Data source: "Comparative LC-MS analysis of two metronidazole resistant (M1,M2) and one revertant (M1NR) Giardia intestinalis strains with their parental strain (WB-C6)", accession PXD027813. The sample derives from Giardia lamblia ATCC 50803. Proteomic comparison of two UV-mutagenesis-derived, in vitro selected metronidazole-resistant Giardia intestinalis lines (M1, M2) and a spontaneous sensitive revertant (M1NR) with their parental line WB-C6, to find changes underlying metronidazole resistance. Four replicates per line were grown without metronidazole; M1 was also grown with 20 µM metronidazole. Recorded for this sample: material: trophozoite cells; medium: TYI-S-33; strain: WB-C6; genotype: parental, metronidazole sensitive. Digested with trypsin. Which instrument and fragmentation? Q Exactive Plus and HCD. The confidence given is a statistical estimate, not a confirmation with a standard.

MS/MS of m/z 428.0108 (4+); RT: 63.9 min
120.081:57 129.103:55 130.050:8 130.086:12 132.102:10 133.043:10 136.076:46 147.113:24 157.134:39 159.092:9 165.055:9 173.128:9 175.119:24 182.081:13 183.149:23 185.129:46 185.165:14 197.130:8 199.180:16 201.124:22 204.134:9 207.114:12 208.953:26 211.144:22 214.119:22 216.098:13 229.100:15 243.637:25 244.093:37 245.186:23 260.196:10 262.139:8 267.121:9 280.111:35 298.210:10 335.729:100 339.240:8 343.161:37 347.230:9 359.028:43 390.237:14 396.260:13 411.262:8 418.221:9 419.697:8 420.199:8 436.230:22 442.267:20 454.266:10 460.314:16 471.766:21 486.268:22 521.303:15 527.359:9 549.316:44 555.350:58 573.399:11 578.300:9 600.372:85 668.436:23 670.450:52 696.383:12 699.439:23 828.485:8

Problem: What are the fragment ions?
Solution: {"147.11": "y1", "262.14": "y2", "390.24": "y3", "600.37": "y5", "699.44": "y6", "828.49": "y7", "471.77": "y8^2+", "521.30": "y9^2+", "442.27": "b4", "555.35": "b5", "668.44": "b6", "129.10": "y1-H2O", "130.09": "y1-NH3", "211.14": "b2-NH3", "527.36": "a5", "339.24": "int. PIK", "343.16": "int. VNE", "454.27": "int. PIKD"}

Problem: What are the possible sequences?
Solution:
#1 KVVDLLVNEVPIKDK - 99%
Likely interfering peptide: LAPLISLK (2+, m/z 427.79): b2 185.13, y2 260.20, y3 347.23, y4 460.31, y5 573.40, y6 670.45